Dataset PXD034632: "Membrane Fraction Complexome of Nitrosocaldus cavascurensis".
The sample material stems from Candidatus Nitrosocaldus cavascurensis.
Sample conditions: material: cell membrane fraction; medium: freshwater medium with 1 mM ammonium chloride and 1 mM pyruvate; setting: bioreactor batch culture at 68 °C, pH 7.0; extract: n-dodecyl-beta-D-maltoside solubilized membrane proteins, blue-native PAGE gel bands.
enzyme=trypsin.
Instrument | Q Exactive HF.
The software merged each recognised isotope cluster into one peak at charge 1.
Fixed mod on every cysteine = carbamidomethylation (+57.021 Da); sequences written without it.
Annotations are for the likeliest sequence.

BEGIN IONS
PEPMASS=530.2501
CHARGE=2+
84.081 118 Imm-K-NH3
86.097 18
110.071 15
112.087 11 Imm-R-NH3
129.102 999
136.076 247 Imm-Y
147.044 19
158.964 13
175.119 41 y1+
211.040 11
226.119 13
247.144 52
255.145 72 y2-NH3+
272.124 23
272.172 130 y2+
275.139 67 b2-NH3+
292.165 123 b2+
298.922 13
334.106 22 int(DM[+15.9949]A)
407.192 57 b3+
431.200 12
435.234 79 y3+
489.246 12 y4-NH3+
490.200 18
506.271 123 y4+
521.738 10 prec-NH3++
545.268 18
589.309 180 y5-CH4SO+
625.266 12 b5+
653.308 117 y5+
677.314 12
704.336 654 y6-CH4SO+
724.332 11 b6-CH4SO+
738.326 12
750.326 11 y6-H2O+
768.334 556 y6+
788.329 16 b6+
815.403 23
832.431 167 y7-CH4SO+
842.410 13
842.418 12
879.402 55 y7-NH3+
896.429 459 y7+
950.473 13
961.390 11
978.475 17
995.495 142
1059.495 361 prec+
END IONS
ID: YKDM[+15.9949]AYPR - 99%
Modifications: oxidation on M4; Elemental formula: C47H70N12O14S; Monoisotopic mass: 1058.4855 Da; Precursor mass error: +0.1 ppm; Bond coverage: 7 of 7; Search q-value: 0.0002; Order taken from the database: none